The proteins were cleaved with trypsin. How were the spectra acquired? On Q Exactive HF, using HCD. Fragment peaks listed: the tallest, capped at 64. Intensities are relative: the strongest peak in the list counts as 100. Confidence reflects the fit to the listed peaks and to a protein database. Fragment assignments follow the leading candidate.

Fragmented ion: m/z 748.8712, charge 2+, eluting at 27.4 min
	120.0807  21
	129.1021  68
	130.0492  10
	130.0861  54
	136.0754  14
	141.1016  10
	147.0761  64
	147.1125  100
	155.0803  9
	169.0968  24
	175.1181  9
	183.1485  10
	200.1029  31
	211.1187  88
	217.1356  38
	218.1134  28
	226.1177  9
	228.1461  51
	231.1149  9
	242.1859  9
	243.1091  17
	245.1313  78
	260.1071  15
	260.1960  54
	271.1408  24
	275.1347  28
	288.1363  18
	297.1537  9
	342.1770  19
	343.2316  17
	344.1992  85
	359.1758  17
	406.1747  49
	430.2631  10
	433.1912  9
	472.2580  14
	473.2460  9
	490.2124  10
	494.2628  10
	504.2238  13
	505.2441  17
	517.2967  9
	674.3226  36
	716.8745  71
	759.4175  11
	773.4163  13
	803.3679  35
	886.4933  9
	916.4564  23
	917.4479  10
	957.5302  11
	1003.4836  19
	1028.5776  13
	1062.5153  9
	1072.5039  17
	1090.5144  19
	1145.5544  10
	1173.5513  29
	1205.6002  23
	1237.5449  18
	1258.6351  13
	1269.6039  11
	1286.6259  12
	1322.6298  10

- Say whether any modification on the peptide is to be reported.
  Modified: yes (oxidation on M11).

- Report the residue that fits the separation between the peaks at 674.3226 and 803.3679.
  That is a gap of 129.0453, so it matches glutamate (E) (residue mass 129.0426).

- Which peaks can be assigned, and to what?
  y1: 147.1125
y2: 260.1960
y4: 494.2628
y11: 1269.6039
b2: 228.1461
b6: 674.3226
b7: 803.3679
b8: 916.4564
b9: 1003.4836
b10: 1090.5144
b11: 1237.5449
y1-H2O: 129.1021
y1-NH3: 130.0861
y2-H2O: 242.1859
y3-CH4SO: 343.2316
y4-CH4SO: 430.2631
y5-CH4SO: 517.2967
y11-CH4SO: 1205.6002
b2-NH3: 211.1187
b10-H2O: 1072.5039
b11-CH4SO: 1173.5513
a10: 1062.5153
precursor-CH4SO++: 716.8745
immonium F: 120.0807

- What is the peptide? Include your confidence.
  ARPFSDELSSM[Oxidation]IK - 99%

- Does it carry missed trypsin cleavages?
  Missed cleavages: none.

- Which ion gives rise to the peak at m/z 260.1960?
  The signal at m/z 260.1960 is annotated y2: the last 2 residues (IK), charge 1+.